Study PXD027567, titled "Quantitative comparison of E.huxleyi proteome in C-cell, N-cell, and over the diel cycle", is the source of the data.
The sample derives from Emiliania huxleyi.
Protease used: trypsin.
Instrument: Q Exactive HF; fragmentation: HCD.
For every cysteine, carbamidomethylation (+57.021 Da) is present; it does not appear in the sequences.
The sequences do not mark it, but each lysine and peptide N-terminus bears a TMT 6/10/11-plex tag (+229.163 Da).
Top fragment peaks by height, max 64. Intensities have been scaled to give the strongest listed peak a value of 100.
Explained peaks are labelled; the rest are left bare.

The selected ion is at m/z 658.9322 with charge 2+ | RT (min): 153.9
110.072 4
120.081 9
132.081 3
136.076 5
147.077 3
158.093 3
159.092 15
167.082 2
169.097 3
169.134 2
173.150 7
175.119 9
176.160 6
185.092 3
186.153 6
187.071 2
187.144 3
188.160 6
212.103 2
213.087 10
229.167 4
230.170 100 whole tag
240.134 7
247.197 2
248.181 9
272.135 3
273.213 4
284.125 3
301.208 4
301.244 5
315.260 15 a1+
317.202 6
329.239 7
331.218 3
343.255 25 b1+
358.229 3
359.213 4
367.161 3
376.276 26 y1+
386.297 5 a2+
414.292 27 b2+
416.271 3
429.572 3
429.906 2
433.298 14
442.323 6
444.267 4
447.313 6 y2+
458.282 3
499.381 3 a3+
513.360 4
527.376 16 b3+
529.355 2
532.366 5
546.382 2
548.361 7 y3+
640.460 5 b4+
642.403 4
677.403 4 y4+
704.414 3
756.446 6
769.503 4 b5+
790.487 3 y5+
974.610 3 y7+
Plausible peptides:
1. LALIETAK [confident]
PTMs: only the fixed ones
Chemical formula: C55[13C]8H111N11[15N]2O16
Calculated monoisotopic mass: 1315.8481 Da
Precursor error: +1.3 ppm
Cleavages seen: 7 of 7
From protein: Hypothetical chloroplast RF39 (ycf39, Q4G340)
Neutral mass: 1315.850 Da
Residues whose order the peaks leave open: none